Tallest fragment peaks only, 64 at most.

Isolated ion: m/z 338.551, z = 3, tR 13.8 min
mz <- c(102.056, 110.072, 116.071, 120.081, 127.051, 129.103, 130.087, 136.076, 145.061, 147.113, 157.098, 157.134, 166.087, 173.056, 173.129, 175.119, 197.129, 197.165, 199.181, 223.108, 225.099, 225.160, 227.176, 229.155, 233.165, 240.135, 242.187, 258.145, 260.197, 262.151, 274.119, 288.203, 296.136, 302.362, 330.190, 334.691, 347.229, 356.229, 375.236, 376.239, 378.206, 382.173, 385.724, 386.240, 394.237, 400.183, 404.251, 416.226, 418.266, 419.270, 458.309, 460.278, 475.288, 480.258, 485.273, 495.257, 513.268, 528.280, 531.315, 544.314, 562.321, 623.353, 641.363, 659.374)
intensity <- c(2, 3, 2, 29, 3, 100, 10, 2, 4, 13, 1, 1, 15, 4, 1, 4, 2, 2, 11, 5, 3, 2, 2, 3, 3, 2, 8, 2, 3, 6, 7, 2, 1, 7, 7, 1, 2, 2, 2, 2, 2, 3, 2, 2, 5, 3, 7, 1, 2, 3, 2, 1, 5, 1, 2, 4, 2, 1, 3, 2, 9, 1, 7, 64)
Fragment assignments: y1-H2O 129.10, y1-NH3 130.09, y1 147.11, a2 199.18, b2 227.18, internal GSI-H2O 240.14, y2-H2O 242.19, internal GSI 258.15, y2 260.20, y7++ 330.19, y3 347.23, y8-NH3++ 385.72, y4-H2O 386.24, y8++ 394.24, internal PSAGS 400.18, y4 404.25, y5 475.29, internal PSAGSI 513.27, y6-H2O 544.31, y6 562.32, y7-H2O 641.36, y7 659.37
Peptide: LLKPSAGSIK (prob. 0.99)
Mods: none | Monoisotopic mass: 1012.6281 Da | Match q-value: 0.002 | Cleavage: one end was not made by the enzyme | Residues the ladder does not order: none

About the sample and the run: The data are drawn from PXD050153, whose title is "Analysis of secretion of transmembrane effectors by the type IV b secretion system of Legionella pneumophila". Species: Legionella pneumophila. Enzyme used for proteolysis: trypsin. Spectra were acquired by HCD fragmentation; the instrument was Q Exactive.